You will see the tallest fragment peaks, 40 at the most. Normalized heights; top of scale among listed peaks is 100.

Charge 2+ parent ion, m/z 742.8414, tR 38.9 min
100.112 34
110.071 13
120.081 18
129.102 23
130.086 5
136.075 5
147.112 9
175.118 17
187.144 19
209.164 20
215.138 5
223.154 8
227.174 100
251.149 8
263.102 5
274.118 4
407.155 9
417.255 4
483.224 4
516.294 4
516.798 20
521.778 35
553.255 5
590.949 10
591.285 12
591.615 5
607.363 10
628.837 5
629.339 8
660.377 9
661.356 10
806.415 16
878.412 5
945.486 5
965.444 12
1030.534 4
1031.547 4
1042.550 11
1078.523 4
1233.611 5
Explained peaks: y1 at 175.12 | y3 at 417.26 | y5 at 660.38 | y7 at 878.41 | y8 at 965.44 | y8²⁺ at 483.22 | y9 at 1078.52 | b4 at 407.16 | b3-H2O at 274.12 | imm(F) at 120.08
Interpretation: GSFDISCDKDNKR (near certain, 99%)
Formula: C60H97N19O23S; Monoisotopic mass: 1483.6725 Da; Matched intensity: 17%; Bonds covered: 6 of 12; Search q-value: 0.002; From protein: Cathelicidin antimicrobial peptide (CAMP, P49913); Position in protein: 119-131; Organism: Homo sapiens; Neutral mass: 1483.668 Da; Stretches of unproven order: G1-D4, C7-D8, K9-D10, N11-K12

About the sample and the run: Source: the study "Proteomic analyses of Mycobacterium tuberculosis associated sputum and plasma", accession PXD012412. Species listed for the study: Mycobacterium tuberculosis and Homo sapiens. Protein digestion was performed with trypsin. The mass spectrometer used was Q Exactive, with HCD as the fragmentation method.